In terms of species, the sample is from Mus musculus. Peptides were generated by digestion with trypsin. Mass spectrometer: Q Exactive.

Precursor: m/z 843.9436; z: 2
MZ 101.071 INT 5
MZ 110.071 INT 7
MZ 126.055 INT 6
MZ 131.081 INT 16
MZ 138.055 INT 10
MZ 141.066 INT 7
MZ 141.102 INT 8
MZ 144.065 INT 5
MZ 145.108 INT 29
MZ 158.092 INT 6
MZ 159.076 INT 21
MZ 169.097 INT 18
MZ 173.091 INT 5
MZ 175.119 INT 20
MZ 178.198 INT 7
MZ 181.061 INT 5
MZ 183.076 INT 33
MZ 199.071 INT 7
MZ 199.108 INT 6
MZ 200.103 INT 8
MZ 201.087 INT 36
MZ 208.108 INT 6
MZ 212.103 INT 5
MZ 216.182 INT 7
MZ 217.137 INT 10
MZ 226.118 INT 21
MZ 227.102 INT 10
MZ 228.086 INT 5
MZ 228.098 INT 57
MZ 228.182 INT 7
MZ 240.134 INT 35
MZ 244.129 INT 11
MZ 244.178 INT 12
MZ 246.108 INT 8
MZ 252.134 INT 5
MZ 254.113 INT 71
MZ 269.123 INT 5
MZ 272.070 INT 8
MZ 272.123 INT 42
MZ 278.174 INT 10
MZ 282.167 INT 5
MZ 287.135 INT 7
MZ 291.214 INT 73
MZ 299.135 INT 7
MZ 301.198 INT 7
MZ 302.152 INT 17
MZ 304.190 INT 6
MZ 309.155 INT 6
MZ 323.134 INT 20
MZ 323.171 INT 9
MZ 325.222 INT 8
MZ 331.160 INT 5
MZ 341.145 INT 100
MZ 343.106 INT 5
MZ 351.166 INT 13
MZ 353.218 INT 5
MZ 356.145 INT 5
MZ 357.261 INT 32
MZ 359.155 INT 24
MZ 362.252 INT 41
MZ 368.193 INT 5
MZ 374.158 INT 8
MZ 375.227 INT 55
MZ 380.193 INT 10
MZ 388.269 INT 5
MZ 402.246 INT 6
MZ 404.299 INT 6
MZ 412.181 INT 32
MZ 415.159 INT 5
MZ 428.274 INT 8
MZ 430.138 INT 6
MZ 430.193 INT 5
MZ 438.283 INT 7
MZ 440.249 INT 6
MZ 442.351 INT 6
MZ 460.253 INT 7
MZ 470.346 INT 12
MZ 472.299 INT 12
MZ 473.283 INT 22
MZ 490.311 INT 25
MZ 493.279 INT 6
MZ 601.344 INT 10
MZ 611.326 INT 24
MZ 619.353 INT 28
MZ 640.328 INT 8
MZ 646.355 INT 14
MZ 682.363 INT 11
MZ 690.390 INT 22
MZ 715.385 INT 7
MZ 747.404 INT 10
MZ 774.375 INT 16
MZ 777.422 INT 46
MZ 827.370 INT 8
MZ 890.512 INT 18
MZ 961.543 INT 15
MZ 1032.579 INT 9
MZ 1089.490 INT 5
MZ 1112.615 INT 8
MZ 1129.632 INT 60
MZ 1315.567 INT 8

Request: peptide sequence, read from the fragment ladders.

Precursor record: m/z 843.9436 | charge 2+ | neutral mass 1685.873 Da.

y ladder from the C-terminus, baseline water + proton = 19.018:
y1 291.214: +272.196 = K(+144.10)
y2 362.252: +71.038 = A
y3 490.311: +128.059 = Q
y4 619.353: +129.042 = E
y5 690.390: +71.037 = A
y6 777.422: +87.032 = S
y7 890.512: +113.090 = L/I
y8 961.543: +71.031 = A
y9 1032.579: +71.036 = A
y10 1129.632: +97.053 = P
Between the last y ion and the whole peptide (MH+): 557.25 = an unread stretch

For the b series, read from the N-terminus and start from a proton (1.007):
b2 201.087: +200.080 = a gap consistent with A + E
b3 272.123: +71.036 = A
b4 359.155: +87.032 = S
b5 430.193: +71.038 = A

The complement of y 1129.632 lies 128.06 from b 430.193: Q

Together the steps give [gap 200.080]ASAQPAALSAEQAK[+144.1021], with each open stretch written as its mass. Leu and Ile weigh the same, so both are written L.

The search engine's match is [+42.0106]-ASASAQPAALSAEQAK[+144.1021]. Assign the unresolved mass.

[+42.0106]-AS accounts for the 200.080 gap (calc. 200.080).
Total: 1685.871 Da calculated, 1685.873 Da from the precursor.

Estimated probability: 0.99
Peak assignments: 291.214 is y1 | 362.252 is y2 | 490.311 is y3 | 619.353 is y4 | 690.390 is y5 | 777.422 is y6 | 890.512 is y7 | 961.543 is y8 | 1032.579 is y9 | 1129.632 is y10 | 201.087 is b2 | 272.123 is b3 | 359.155 is b4 | 430.193 is b5 | 472.299 is y3-H2O | 473.283 is y3-NH3 | 601.344 is y4-H2O | 1112.615 is y10-NH3 | 183.076 is b2-H2O | 254.113 is b3-H2O | 341.145 is b4-H2O | 412.181 is b5-H2O | 173.091 is a2 | 244.129 is a3 | 331.160 is a4 | 131.081 is int(SA-CO) | 141.066 is int(SA-H2O) | 141.102 is int(PA-CO) | 159.076 is int(SA) | 169.097 is int(PA) | 200.103 is int(AQ) | 226.118 is int(QP) | 228.098 is int(SAS-H2O) | 240.134 is int(PAA) | 246.108 is int(SAS) | 269.123 is int(SAQ-H2O) | 287.135 is int(SAQ) | 353.218 is int(PAAL) | 368.193 is int(AQPA) | 440.249 is int(PAALS) | 101.071 is imm. Q | 145.108 is tag ion